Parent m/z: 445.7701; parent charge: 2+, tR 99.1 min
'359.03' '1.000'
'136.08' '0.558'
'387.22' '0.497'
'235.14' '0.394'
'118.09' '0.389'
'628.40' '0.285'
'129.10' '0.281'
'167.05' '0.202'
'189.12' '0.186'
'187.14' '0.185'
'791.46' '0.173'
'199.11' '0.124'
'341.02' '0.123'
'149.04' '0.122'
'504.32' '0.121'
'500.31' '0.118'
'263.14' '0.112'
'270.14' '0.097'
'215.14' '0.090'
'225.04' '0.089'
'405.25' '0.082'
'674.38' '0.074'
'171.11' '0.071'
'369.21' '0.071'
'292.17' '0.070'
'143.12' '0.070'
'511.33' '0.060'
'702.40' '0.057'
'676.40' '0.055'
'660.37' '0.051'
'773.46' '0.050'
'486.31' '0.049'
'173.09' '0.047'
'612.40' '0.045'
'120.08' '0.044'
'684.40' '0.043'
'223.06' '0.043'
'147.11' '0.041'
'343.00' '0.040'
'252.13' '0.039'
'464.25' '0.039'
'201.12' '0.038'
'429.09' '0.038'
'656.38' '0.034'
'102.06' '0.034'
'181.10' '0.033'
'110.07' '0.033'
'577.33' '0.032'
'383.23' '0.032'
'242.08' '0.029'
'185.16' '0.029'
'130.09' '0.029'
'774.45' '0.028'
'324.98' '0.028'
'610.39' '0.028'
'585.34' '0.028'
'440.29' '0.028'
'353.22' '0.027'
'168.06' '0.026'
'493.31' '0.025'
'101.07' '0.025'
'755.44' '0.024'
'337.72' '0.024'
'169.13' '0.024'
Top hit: VYKLPTAV
Certainty: 0.99
Modified residues: none
Molecular formula: C43H71N9O11
Calculated mass: 889.5273 Da
Precursor error: -1.9 ppm
Share of listed intensity explained: 53%
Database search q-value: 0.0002
Protein: Protein piccolo (PCLO, Q9Y6V0)
Location: 1883-1890
Specificity: one end was not made by the enzyme
Fragment matches: 118.09 -> y1, 189.12 -> y2, 387.22 -> y4, 500.31 -> y5, 628.40 -> y6, 791.46 -> y7, 263.14 -> b2, 504.32 -> b4, 773.46 -> b7, 171.11 -> y2-18, 369.21 -> y4-18, 610.39 -> y6-18, 486.31 -> b4-18, 684.40 -> b6-18, 755.44 -> b7-18, 235.14 -> a2, 173.09 -> int TA, 181.10 -> int PT-18, 199.11 -> int PT, 252.13 -> int PTA-18, 270.14 -> int PTA, 292.17 -> int YK, 383.23 -> int LPTA, 405.25 -> int YKL, 440.29 -> int KLPT, 136.08 -> imm(Y)

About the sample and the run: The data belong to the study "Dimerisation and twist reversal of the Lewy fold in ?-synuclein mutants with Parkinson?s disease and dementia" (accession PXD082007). The sample was prepared from Homo sapiens. Recorded for this sample: material: brain; extract: sarkosyl-insoluble fraction; method: label-free LC-MS/MS, Q Exactive Plus. Proteolytic enzyme: trypsin. Note that fragmentation was by HCD.